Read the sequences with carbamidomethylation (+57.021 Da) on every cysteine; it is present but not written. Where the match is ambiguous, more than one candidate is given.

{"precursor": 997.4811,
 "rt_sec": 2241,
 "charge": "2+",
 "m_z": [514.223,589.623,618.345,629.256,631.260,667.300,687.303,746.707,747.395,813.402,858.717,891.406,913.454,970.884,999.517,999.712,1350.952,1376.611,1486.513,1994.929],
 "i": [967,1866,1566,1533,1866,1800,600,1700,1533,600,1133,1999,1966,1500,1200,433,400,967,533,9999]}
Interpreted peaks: 1376.611 y12, 891.406 y15 2+ +YLE, 618.345 b5, 747.395 b6 +E
Sequence: VIYLEEGDYVALDHDSR 0.90
Elemental formula: C88H132N22O31
Theoretical neutral mass: 1992.9429 Da
Error: +2.4 ppm
Matched intensity: 18%
Bonds covered: 3 of 16
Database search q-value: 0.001
Protein's organism: Caulobacter vibrioides
Measured neutral mass: 1992.948 Da
Order taken from the database: V1-I2, Y3-E5, G7-R17

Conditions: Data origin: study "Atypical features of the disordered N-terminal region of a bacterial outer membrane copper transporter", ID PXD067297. Material from Caulobacter vibrioides NA1000 was analysed. Sample conditions: strain: NA1000; medium: PYE. The protease used was trypsin. Source instrument: timsTOF Pro.